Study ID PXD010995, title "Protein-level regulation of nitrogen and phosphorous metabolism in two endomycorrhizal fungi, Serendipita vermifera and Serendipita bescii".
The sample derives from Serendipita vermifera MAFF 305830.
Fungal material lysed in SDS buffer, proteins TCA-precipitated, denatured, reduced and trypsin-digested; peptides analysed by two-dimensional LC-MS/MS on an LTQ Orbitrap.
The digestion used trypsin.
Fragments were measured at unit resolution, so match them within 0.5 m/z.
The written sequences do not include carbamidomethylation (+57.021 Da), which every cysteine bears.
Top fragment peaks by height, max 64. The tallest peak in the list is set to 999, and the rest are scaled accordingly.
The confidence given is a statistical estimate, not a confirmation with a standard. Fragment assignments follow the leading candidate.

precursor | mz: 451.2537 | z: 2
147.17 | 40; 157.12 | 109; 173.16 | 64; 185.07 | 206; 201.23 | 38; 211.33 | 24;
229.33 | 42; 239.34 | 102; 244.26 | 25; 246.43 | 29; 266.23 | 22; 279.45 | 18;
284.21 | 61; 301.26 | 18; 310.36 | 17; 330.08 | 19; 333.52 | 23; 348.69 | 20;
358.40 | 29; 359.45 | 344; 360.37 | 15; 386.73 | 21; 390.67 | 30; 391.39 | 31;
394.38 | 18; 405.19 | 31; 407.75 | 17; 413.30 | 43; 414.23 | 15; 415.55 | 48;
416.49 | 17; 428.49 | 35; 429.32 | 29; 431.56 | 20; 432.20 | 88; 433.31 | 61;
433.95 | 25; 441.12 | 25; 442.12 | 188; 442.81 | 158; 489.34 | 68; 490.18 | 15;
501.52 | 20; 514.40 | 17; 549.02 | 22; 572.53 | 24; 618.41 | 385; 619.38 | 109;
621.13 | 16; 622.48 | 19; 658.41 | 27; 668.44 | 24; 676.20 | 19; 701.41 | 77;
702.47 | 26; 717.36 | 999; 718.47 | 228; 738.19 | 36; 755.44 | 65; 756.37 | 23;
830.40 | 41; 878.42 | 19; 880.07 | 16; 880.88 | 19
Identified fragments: y1 at 147.17, a2 at 157.12, b2 at 185.07, b3-H2O at 266.23, b3 at 284.21, y6++ at 359.45, b4 at 413.30, b4 iso1 at 414.23, p-H2O++ at 442.12, y4 at 489.34, y4 iso1 at 490.18, y5 at 618.41, y5 iso1 at 619.38, y6 at 717.36, y6 iso1 at 718.47, b7 at 755.44, b7 iso1 at 756.37
Candidate peptides:
1) ALVEENVK [confident]
Modified residues: none
Precursor error: +1.3 ppm
Matched intensity: 65%
Bonds covered: 4 of 7
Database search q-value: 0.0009
Source protein: carbonic anhydrase (M408DRAFT_327270, A0A0C3BIB2)
Protein positions: 226-233
Observed mass: 900.493 Da